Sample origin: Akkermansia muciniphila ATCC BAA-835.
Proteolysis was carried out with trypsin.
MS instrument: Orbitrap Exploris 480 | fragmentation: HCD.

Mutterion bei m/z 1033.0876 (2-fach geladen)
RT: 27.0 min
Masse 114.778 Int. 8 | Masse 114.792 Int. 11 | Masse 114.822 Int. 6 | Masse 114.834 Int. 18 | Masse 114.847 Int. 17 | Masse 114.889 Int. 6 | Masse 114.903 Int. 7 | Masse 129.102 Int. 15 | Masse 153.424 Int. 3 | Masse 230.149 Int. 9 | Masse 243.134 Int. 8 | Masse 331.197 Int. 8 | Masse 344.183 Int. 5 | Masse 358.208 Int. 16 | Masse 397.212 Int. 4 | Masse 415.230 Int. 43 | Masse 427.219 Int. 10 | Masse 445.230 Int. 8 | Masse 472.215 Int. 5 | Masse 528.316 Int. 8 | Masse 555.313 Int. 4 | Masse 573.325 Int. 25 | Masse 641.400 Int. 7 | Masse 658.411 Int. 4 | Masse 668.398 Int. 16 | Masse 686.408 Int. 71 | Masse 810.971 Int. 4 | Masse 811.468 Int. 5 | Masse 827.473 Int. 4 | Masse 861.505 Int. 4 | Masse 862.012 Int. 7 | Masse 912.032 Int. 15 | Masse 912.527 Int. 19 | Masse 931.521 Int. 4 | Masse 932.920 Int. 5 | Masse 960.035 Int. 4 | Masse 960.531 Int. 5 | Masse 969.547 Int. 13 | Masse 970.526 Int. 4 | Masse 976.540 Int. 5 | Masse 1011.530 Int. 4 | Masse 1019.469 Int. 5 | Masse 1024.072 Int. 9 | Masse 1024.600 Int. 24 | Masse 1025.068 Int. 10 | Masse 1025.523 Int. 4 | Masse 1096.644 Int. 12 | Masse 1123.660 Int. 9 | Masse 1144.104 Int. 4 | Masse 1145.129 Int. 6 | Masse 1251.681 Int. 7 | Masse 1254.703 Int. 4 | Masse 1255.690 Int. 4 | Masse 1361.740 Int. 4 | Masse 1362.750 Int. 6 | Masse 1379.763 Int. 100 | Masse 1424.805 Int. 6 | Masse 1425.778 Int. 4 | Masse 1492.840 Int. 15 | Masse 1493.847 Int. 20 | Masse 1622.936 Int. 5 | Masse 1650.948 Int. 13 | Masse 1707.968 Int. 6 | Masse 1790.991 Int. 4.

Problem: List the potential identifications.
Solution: IETTKIPADRIGELIGPGGK [secure, 99%]

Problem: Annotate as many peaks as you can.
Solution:
129.102 → y1-H2O
230.149 → internal-TK
243.134 → b2
331.197 → internal-TTK
344.183 → b3
358.208 → y4
415.230 → y5
427.219 → b4-H2O
445.230 → b4
528.316 → y6
555.313 → b5-H2O
573.325 → b5
641.400 → y7
658.411 → a6
668.398 → b6-H2O
686.408 → b6
810.971 → y16^2
811.468 → y16^2 iso1
827.473 → y9
861.505 → y17^2
862.012 → y17^2 iso1
912.032 → y18^2
912.527 → y18^2 iso1
931.521 → b18^2
960.035 → b19^2
960.531 → b19^2 iso1
976.540 → y19^2
1024.072 → precursor-H2O^2
1096.644 → y11
1361.740 → y14-H2O
1362.750 → y14-NH3
1379.763 → y14
1492.840 → y15
1493.847 → y15 iso1
1650.948 → b15
1707.968 → b16

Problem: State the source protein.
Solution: Polyribonucleotide nucleotidyltransferase (pnp, B2UNA9), residues 561 to 580.

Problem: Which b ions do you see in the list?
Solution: b2, b3, b4, b5, b6, b15, b16, b18 and b19.

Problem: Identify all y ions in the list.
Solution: y4, y5, y6, y7, y9, y11, y14, y15, y16, y17, y18 and y19.

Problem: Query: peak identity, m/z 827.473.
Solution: The signal at m/z 827.473 is annotated y9: the last 9 residues (GELIGPGGK), charge 1+.